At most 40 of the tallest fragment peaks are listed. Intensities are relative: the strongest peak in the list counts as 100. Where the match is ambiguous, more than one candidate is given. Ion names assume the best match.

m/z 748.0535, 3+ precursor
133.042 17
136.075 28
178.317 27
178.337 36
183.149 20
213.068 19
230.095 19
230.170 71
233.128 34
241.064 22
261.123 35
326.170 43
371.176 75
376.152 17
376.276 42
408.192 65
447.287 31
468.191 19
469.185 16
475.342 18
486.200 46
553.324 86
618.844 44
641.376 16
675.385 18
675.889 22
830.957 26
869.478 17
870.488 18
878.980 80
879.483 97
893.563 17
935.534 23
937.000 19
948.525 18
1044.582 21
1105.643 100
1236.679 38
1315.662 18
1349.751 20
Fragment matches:
133.042  a1
136.075  imm Y
230.095  a2
230.170  whole tag
233.128  int(PY-CO)
261.123  int(PY)
326.170  int(PLD)
371.176  b3
376.152  int(DPY)
376.276  y1
408.192  int(PYF)
447.287  y3(2+)
468.191  b4-H2O
486.200  b4
553.324  y5(2+)
618.844  y6(2+)
675.385  y7(2+)
675.889  y7(2+) isotope
878.980  y10(2+)
879.483  y10(2+) isotope
893.563  y3
1105.643  y5
1236.679  y6
1349.751  y7
Rank 1: C(cam)PLDPYFIMPDK(tmt)C(cam)K(tmt) (prob. 0.99)
Calculated monoisotopic mass: 2241.1402 Da | Precursor error: -0.7 ppm | Matched intensity: 76% | Bonds covered: 7 of 13 | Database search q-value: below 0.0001 | Taxon: Homo sapiens | Neutral mass: 2241.139 Da | Order taken from the database: C1-L3, P5-F7, P10-D11, K12-C13

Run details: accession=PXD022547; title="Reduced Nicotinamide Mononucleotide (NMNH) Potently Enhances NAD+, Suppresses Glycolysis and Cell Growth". Source species: Homo sapiens. Sample conditions: material: cultured cells. Digested with trypsin. The instrument in this experiment was Orbitrap Fusion Lumos; ions were fragmented by HCD.